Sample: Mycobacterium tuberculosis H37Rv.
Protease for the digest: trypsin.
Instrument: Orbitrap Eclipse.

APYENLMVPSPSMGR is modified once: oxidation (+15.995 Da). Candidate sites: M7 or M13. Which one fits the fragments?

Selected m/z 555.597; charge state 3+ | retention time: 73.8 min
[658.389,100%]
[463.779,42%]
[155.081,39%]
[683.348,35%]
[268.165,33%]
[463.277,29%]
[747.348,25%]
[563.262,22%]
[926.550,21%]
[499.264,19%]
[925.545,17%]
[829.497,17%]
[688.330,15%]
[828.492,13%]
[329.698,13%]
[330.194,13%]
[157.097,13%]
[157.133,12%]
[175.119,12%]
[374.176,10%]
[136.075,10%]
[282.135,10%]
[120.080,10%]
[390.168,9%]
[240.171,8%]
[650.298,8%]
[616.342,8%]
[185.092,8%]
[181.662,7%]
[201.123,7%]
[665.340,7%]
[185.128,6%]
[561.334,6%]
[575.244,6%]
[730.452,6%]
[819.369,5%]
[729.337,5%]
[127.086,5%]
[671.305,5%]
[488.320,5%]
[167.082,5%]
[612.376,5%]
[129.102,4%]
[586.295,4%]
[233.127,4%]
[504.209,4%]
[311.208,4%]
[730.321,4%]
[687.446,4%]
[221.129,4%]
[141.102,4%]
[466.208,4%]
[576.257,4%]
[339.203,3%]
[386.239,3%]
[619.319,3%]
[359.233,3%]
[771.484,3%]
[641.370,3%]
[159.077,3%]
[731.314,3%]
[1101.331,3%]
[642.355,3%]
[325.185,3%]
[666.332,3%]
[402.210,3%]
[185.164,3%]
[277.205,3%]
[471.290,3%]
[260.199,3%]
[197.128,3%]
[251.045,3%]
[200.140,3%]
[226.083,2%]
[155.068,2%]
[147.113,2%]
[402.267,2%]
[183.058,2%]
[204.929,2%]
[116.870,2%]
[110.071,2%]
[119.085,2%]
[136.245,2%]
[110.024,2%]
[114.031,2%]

Modification site M13, peptide APYENLMVPSPSM(ox)GR. The assignment to M13 agrees with y7²⁺ at 374.176, y5 at 563.262 and y7 at 747.348, while the assignment to M7 does not.

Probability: 0.99
Peak assignments:
Imm-Y	136.075
a2	141.102
y1	175.119
y5²⁺	282.135
y7²⁺	374.176
y4-CH4SO	402.210
y4	466.208
y5-CH4SO	499.264
y5	563.262
b5	575.244
y6-CH4SO	586.295
y6	650.298
b6-NH3	671.305
y7-CH4SO	683.348
b6	688.330
y7-H2O	729.337
y7-NH3	730.321
y7	747.348
b7	819.369
Likely co-fragmented peptide: IAPGLPSSVIR (2+, m/z 555.34): b2 185.128, b4 339.203, y5 561.334, y6 658.389, y8 828.492, y9 925.545